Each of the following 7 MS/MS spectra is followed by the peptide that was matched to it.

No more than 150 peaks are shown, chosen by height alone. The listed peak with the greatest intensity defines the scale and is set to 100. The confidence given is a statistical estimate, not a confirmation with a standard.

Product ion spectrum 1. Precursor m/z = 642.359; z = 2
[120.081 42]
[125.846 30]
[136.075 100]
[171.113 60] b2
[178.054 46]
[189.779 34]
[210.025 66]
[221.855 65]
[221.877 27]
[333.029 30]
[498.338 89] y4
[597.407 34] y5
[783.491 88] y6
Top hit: LGSDGAWVPLLR - good

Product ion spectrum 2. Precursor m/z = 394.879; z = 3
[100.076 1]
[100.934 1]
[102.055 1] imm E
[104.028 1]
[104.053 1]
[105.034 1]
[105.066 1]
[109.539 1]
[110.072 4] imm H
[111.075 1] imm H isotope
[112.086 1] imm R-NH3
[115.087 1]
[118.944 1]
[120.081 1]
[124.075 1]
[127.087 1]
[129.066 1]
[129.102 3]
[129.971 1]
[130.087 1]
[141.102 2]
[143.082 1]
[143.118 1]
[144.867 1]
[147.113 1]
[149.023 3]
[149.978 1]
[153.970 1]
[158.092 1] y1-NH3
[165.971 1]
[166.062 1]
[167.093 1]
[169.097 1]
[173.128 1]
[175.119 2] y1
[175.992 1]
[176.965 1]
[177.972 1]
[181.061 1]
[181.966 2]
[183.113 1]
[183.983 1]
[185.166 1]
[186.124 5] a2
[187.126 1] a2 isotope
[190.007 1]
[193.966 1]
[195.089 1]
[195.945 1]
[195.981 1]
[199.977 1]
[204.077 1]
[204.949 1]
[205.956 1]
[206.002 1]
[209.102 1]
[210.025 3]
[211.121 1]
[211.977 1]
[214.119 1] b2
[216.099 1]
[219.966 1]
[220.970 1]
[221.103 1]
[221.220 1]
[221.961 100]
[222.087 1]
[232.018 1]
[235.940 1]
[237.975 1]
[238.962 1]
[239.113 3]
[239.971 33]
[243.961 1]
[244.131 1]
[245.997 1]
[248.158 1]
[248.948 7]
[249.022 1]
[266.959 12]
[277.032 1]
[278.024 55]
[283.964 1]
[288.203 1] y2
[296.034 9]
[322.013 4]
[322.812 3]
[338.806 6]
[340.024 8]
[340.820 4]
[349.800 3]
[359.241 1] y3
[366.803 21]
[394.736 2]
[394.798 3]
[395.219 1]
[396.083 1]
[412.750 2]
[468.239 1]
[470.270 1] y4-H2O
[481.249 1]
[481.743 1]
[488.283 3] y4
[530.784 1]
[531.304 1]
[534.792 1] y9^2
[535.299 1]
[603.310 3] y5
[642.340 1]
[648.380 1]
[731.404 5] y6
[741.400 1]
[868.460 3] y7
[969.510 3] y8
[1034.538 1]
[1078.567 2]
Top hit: NVTHKDEAIR - good

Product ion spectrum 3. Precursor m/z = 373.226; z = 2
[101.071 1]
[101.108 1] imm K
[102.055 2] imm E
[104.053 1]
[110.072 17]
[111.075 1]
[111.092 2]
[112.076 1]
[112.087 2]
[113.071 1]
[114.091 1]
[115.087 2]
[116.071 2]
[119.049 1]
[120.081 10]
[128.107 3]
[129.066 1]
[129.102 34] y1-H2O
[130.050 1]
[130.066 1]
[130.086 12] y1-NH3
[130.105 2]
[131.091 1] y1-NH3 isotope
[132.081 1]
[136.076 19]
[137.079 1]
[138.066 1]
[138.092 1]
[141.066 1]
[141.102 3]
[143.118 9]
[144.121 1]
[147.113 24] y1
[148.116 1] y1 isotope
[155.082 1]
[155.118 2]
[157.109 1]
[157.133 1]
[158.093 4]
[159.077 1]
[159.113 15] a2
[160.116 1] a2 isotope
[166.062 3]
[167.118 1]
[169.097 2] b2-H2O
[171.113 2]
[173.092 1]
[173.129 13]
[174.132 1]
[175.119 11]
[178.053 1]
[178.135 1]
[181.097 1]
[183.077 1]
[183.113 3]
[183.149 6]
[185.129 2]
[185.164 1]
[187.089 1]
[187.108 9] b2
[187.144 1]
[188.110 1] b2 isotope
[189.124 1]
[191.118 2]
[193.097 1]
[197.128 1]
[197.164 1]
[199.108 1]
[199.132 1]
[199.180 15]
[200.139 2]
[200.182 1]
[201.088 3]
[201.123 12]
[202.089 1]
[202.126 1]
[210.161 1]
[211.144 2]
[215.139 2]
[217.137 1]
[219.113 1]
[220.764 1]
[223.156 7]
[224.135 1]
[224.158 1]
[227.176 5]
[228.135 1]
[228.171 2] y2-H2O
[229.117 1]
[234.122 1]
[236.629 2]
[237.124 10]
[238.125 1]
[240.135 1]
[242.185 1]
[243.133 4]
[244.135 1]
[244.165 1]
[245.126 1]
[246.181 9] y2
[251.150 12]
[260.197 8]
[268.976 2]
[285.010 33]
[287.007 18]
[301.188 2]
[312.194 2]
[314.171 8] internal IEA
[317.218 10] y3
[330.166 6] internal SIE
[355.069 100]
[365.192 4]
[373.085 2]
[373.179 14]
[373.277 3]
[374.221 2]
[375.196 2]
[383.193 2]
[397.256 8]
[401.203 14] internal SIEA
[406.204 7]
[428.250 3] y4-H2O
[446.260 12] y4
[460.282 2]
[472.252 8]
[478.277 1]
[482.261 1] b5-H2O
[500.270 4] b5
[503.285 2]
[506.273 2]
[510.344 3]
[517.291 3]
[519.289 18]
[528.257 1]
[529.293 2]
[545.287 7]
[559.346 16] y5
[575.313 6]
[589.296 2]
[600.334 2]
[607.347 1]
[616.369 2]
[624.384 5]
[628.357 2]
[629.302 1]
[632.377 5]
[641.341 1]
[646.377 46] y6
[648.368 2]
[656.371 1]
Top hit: VSIEAVK - firm

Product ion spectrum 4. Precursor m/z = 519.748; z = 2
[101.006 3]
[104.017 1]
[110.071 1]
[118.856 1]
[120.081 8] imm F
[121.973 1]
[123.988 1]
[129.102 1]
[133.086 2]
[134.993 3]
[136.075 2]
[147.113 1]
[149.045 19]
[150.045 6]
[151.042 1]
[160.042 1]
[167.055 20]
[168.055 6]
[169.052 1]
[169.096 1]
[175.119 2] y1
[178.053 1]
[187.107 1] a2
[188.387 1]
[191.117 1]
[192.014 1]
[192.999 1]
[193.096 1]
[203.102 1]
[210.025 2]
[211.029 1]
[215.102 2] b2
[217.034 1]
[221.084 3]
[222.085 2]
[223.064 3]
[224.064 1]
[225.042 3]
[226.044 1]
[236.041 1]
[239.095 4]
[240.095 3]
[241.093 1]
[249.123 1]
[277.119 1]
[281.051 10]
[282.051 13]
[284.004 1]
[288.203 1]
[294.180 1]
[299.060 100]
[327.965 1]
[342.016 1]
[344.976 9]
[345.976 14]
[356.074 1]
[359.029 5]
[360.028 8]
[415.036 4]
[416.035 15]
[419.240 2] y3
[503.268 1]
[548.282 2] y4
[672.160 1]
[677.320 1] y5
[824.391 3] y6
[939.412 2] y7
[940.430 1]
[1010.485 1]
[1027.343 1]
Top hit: VDFEEPFR - good

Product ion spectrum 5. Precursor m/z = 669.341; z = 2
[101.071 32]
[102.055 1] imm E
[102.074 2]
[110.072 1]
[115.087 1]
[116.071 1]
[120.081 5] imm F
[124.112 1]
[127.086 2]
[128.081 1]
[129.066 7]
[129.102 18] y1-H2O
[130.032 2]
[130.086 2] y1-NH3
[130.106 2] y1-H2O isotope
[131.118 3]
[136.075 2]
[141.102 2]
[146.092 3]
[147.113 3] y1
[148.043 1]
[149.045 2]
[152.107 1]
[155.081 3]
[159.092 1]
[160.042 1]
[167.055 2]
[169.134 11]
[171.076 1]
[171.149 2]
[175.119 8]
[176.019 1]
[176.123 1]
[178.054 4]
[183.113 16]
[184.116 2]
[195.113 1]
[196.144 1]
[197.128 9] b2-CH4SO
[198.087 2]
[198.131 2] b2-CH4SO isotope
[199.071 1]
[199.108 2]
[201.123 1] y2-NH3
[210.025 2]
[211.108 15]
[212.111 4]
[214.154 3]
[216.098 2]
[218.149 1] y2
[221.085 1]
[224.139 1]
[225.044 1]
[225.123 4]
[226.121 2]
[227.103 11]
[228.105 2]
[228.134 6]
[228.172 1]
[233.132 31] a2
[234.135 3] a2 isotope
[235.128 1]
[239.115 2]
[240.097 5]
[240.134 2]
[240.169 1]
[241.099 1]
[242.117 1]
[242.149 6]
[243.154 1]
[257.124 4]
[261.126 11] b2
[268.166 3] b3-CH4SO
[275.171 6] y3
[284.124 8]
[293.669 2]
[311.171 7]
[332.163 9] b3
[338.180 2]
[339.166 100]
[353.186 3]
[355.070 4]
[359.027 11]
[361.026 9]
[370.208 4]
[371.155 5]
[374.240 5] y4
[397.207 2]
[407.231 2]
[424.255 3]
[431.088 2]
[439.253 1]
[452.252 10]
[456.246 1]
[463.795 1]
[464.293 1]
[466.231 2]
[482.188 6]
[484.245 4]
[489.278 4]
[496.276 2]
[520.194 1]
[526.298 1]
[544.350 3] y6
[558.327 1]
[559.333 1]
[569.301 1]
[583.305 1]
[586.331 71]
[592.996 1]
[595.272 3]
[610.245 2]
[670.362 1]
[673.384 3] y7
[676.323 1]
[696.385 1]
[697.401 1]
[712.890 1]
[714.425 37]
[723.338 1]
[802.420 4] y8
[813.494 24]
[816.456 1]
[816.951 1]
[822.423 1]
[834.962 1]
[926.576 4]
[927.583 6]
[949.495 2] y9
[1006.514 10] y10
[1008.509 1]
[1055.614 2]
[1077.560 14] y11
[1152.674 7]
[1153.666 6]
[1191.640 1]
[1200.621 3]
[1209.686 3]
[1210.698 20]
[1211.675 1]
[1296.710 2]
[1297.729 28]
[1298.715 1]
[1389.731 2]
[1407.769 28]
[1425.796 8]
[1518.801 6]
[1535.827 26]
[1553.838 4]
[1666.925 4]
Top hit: M(+15.99)IAGFEEGLVGAK - good

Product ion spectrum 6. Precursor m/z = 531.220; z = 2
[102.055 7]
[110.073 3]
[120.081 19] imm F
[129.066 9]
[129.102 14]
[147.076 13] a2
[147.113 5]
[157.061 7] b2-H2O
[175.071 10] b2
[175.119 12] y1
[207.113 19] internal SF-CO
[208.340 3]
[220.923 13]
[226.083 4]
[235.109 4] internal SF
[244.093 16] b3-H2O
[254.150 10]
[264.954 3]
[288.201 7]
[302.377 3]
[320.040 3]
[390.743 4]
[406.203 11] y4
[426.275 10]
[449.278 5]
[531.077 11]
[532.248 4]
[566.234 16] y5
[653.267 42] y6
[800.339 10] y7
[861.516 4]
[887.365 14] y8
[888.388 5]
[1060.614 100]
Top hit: SSSFSC(+57.02)GSSR - firm

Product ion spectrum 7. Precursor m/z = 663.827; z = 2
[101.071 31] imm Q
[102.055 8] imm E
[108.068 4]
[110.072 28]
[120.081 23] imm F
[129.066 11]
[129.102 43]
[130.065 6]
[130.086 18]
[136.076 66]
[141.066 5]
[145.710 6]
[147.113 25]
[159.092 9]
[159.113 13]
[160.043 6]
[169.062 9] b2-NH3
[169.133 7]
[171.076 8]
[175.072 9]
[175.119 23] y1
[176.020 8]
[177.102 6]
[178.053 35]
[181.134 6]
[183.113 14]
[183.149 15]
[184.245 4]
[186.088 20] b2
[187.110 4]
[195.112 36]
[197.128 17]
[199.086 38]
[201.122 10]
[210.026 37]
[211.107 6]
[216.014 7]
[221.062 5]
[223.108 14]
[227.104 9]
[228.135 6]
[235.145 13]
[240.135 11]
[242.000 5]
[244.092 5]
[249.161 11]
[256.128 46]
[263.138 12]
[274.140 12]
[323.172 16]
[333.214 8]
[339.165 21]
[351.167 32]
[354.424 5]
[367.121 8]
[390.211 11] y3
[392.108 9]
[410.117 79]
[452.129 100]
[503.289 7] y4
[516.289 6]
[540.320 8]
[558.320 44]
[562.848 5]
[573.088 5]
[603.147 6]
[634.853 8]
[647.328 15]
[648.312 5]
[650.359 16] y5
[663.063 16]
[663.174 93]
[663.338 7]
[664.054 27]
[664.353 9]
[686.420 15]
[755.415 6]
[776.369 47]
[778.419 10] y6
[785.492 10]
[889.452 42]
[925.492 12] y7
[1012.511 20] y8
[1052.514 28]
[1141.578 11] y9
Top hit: ANESFQFLSQR - good

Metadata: Cleavage enzyme: trypsin. The mass spectrometer was Orbitrap Fusion. Fragment peaks have been charge-reduced to 1+ wherever their charge could be determined.